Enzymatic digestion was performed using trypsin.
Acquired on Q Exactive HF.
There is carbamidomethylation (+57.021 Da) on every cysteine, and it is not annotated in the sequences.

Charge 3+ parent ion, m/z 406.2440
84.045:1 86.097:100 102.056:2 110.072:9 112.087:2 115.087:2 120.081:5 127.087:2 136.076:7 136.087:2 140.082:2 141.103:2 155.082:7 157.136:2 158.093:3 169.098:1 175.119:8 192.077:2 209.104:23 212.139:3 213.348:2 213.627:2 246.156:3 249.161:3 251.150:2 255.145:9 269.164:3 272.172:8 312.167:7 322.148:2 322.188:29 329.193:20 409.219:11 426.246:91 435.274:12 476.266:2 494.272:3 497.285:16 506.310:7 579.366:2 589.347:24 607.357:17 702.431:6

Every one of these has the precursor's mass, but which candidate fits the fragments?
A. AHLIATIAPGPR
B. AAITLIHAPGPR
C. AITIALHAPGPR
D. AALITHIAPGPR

A
b and y ions matched in the spectrum: 11 for A, 6 for B, 6 for C and 7 for D.

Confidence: 0.99
Assignments:
ion	m/z
immonium L/I	86.097
immonium H	110.072
immonium R-NH3	112.087
int PG-CO	127.087
int AP-CO	141.103
int PG	155.082
y1-NH3+	158.093
int AP	169.098
y1+	175.119
b2+	209.104
y4++	213.627
int HL	251.150
y2-NH3+	255.145
y2+	272.172
y3-NH3+	312.167
b3+	322.188
y3+	329.193
y4-NH3+	409.219
y4+	426.246
b4+	435.274
y5+	497.285
b5+	506.310
a6+	579.366
b6-H2O+	589.347
b6+	607.357
b7-H2O+	702.431